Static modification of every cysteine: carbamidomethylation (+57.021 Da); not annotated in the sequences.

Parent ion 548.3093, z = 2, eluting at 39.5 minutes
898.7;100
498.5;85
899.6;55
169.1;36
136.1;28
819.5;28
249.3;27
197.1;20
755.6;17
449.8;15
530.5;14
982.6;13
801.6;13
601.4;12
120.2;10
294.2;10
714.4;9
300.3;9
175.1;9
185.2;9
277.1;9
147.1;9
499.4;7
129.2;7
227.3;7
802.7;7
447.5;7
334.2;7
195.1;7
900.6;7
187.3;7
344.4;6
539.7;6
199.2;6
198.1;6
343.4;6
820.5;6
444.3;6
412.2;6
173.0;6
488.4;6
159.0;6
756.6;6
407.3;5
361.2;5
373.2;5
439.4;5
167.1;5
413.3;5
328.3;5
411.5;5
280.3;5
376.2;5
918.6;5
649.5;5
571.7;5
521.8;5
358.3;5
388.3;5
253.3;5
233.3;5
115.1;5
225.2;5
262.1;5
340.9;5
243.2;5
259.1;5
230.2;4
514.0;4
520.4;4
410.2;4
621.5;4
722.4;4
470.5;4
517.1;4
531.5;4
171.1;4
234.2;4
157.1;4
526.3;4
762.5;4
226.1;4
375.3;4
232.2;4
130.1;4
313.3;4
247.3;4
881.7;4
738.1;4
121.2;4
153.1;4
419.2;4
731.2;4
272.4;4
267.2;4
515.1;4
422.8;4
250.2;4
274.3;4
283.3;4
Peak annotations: 136.1 = immonium Y, 819.5 = y7, 249.3 = a2, 982.6 = y8, 801.6 = y7-H2O, 294.2 = y2, 277.1 = b2, 147.1 = y1, 334.2 = b3, 820.5 = y7 isotope, 407.3 = y3, 649.5 = y5, 259.1 = b2-H2O, 520.4 = y4, 762.5 = y6
Assignment: IYGLEILM[+15.9949]K - 99%
Mods: oxidation on M8 | Molecular formula: C51H86N10O14S | Calculated mass: 1094.6046 Da | Precursor error: -0.5 ppm | Backbone bonds with an ion: 8 of 8 | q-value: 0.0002 | From protein: Bifunctional chorismate mutase/prephenate dehydratase (pheA, P57472) | Order not fixed by the main ion series: none

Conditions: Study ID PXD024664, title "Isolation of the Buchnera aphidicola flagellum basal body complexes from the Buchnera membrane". Material from Buchnera aphidicola str. APS (Acyrthosiphon pisum) was analysed. Buchnera cells isolated from pea aphids, lysed (lysozyme, EDTA, Triton, DNase), pH 10, 5000g spins, 30,000g pellet in TET buffer; SDS-PAGE bands excised; C18 nanoLC-MS/MS on Orbitrap Fusion, HCD; SEQUEST/Proteome Discoverer. Recorded for this sample: strain: APS (symbiont of Acyrthosiphon pisum); material: Buchnera cells isolated from pea aphids; host: Acyrthosiphon pisum line LSR1, 4th instar. Digestion: trypsin. The measurements were made on Orbitrap Fusion. Fragment tolerance: 0.5 m/z.